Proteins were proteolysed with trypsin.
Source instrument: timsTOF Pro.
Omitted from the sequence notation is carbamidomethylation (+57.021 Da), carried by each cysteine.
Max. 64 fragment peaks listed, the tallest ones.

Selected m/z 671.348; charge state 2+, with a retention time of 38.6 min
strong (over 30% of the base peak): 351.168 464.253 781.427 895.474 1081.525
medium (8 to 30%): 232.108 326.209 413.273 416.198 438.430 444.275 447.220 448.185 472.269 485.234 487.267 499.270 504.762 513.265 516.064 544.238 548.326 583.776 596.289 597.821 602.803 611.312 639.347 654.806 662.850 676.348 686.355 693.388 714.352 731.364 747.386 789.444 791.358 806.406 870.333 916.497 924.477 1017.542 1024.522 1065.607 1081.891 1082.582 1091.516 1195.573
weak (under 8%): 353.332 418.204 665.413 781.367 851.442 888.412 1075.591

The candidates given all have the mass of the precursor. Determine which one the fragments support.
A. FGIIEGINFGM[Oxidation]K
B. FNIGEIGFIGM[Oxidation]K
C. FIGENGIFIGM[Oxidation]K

Answer: C

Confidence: almost certain, 99%
Fragment annotation:
m/z 1081.53: y10
m/z 351.17: y3
m/z 781.43: y7
m/z 464.25: y4
m/z 895.47: y8
m/z 597.82: y11++
m/z 714.35: b7-NH3
m/z 1195.57: b11
m/z 1024.52: y9
m/z 611.31: y5
m/z 639.35: precursor-CH4SO++
m/z 447.22: b4
m/z 544.24: b5-NH3
m/z 731.36: b7